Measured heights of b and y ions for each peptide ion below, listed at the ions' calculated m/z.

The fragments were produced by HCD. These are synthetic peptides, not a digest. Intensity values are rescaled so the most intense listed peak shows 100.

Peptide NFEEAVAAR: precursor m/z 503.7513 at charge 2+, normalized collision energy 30
{175.119, 6} <y1>, {246.156, 4} <y2>
{262.119, 26} <b2>, {317.193, 21} <y3>
{391.161, 15} <b3>, {416.262, 17} <y4>
{487.299, 36} <y5>, {616.341, 62} <y6>
{745.384, 100} <y7>, {892.452, 4} <y8>

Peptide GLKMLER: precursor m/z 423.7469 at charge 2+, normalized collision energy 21
{171.113, 12} <b2>, {175.119, 12} <y1>
{299.208, 6} <b3>, {338.694, 100} <y5(2+)>
{395.236, 6} <y6(2+)>, {417.246, 31} <y3>
{430.248, 12} <b4>, {548.286, 88} <y4>
{676.381, 44} <y5>

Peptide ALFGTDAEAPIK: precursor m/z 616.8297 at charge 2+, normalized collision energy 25
{147.113, 9} <y1>, {185.128, 54} <b2>
{332.197, 14} <b3>, {357.250, 24} <y3>
{389.218, 5} <b4>, {422.724, 8} <y8(2+)>
{428.287, 15} <y4>, {490.266, 4} <b5>
{524.769, 62} <y10(2+)>, {557.329, 8} <y5>
{581.311, 10} <y11(2+)>, {628.366, 17} <y6>
{743.393, 44} <y7>, {844.441, 35} <y8>
{876.410, 4} <b9>, {901.463, 94} <y9>
{1048.531, 100} <y10>

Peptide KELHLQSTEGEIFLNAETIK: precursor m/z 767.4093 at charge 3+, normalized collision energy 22
{147.113, 7} <y1>, {361.245, 7} <y3>
{468.263, 11} <y8(2+)>, {469.259, 4} <b8(2+)>
{490.287, 7} <y4>, {508.288, 4} <b4>
{524.805, 11} <y9(2+)>, {533.780, 21} <b9(2+)>
{561.324, 11} <y5>, {562.291, 7} <b10(2+)>
{621.372, 7} <b5>, {626.812, 79} <b11(2+)>
{675.367, 50} <y6>, {683.354, 100} <b12(2+)>
{756.888, 61} <b13(2+)>, {788.451, 54} <y7>
{813.430, 36} <b14(2+)>, {870.452, 7} <b15(2+)>
{905.970, 7} <b16(2+)>, {935.520, 79} <y8>
{937.510, 11} <b8>, {970.492, 7} <b17(2+)>
{1022.042, 4} <y18(2+)>, {1048.604, 18} <y9>
{1066.553, 4} <b9>, {1077.557, 4} <b19(2+)>
{1234.668, 11} <y11>, {1252.617, 14} <b11>
{1365.701, 7} <b12>

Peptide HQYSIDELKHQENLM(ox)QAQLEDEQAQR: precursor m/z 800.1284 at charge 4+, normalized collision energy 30
{175.119, 15} <y1>, {266.125, 36} <b2>
{303.178, 10} <y2>, {374.215, 19} <y3>
{429.188, 9} <b3>, {494.738, 7} <y8(2+)>
{502.273, 18} <y4>, {516.220, 4} <b4>
{541.590, 2} <b13(3+)>, {558.768, 2} <y9(2+)>
{579.285, 7} <b14(3+)>, {628.297, 15} <b15(3+)>
{629.304, 9} <b5>, {631.316, 32} <y5>
{658.315, 2} <y11(2+)>, {670.983, 24} <b16(3+)>
{690.339, 6} <b11(2+)>, {694.662, 22} <b17(3+)>
{695.320, 20} <y17(3+)>, {737.348, 23} <b18(3+)>
{738.019, 15} <y18(3+)>, {744.331, 15} <b6>
{746.343, 65} <y6>, {754.860, 8} <b12(2+)>
{775.043, 6} <b19(3+)>, {775.713, 2} <y19(3+)>
{811.882, 15} <b13(2+)>, {845.397, 2} <y14(2+)>
{856.399, 2} <b21(3+)>, {868.424, 26} <b14(2+)>
{873.374, 13} <b7>, {875.385, 100} <y7>
{941.941, 22} <b15(2+)>, {973.947, 6} <y16(2+)>
{986.458, 12} <b8>, {988.469, 84} <y8>
{1005.971, 12} <b16(2+)>, {1041.489, 19} <b17(2+)>
{1042.477, 13} <y17(2+)>, {1105.518, 9} <b18(2+)>
{1106.524, 9} <y18(2+)>, {1116.528, 45} <y9>
{1187.565, 15} <y10>, {1315.624, 7} <y11>

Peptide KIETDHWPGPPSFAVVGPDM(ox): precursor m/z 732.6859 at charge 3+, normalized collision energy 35
{166.053, 56} <y1>, {242.186, 3} <b2>
{281.080, 34} <y2>, {294.155, 1} <b5(2+)>
{371.229, 3} <b3>, {378.133, 80} <y3>
{435.154, 100} <y4>, {455.725, 4} <b7(2+)>
{532.762, 6} <b9(2+)>, {534.223, 18} <y5>
{581.288, 10} <b10(2+)>, {587.304, 4} <b5>
{629.814, 3} <b11(2+)>, {633.291, 2} <y6>
{673.330, 10} <b12(2+)>, {724.362, 15} <b6>
{746.865, 15} <b13(2+)>, {782.383, 51} <b14(2+)>
{831.917, 17} <b15(2+)>, {881.452, 4} <b16(2+)>
{909.962, 2} <b17(2+)>, {910.442, 20} <b7>
{1007.495, 3} <b8>, {1064.516, 6} <b9>

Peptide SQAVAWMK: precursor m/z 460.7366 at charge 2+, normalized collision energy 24
{147.113, 5} <y1>, {216.098, 50} <b2>
{278.153, 7} <y2>, {287.135, 14} <b3>
{386.203, 2} <b4>, {417.221, 2} <y7(2+)>
{464.233, 6} <y3>, {535.270, 19} <y4>
{634.338, 23} <y5>, {705.375, 100} <y6>

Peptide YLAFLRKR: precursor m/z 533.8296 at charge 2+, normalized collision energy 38
{175.119, 100} <y1>, {277.155, 45} <b2>
{303.214, 13} <y2>, {348.192, 16} <b3>
{360.237, 7} <y5(2+)>, {395.756, 22} <y6(2+)>
{452.298, 28} <y7(2+)>, {572.399, 7} <y4>
{719.468, 11} <y5>, {764.445, 6} <b6>
{790.505, 41} <y6>, {892.540, 36} <b7>
{903.589, 5} <y7>

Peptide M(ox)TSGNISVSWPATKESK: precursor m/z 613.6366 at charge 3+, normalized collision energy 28
{147.113, 13} <y1>, {234.145, 12} <y2>
{249.090, 17} <b2>, {363.187, 3} <y3>
{380.714, 42} <y7(2+)>, {473.753, 9} <y8(2+)>
{507.187, 4} <b5>, {517.269, 12} <y9(2+)>
{566.803, 6} <y10(2+)>, {610.320, 21} <y11(2+)>
{620.271, 7} <b6>, {663.367, 8} <y6>
{666.862, 7} <y12(2+)>, {707.303, 6} <b7>
{723.883, 5} <y13(2+)>, {752.394, 17} <y14(2+)>
{760.420, 100} <y7>, {795.910, 37} <y15(2+)>
{806.371, 3} <b8>, {846.434, 13} <y16(2+)>
{893.403, 8} <b9>, {946.499, 12} <y8>
{1033.531, 21} <y9>, {1079.483, 3} <b10>
{1132.600, 4} <y10>, {1219.632, 9} <y11>

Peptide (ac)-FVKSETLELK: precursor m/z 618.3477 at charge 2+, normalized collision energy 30
{147.113, 34} <y1>, {260.197, 44} <y2>
{289.155, 14} <b2>, {389.239, 8} <y3>
{474.274, 40} <y8(2+)>, {502.324, 4} <y4>
{504.282, 11} <b4>, {523.808, 35} <y9(2+)>
{603.371, 10} <y5>, {633.324, 4} <b5>
{732.414, 17} <y6>, {734.372, 4} <b6>
{819.446, 100} <y7>, {847.456, 4} <b7>
{947.541, 45} <y8>, {976.499, 13} <b8>
{1046.609, 8} <y9>, {1089.583, 8} <b9>

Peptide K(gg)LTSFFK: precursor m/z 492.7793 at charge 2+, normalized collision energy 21
{147.113, 23} <y1>, {294.181, 18} <y2>
{356.229, 39} <b2>, {441.250, 7} <y3>
{457.277, 15} <b3>, {528.282, 20} <y4>
{544.309, 3} <b4>, {629.329, 100} <y5>
{691.377, 15} <b5>, {742.413, 17} <y6>
{838.446, 28} <b6>

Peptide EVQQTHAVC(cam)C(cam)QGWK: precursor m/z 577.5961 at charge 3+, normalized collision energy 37
{147.113, 68} <y1>, {229.118, 17} <b2>
{333.192, 41} <y2>, {390.214, 70} <y3>
{419.670, 5} <y6(2+)>, {469.205, 3} <y7(2+)>
{518.272, 25} <y4>, {573.253, 60} <y9(2+)>
{607.258, 2} <b10(2+)>, {623.776, 18} <y10(2+)>
{678.303, 48} <y5>, {687.806, 5} <y11(2+)>
{751.835, 5} <y12(2+)>, {838.333, 100} <y6>
{937.402, 74} <y7>, {1008.439, 91} <y8>
{1145.498, 22} <y9>, {1246.546, 12} <y10>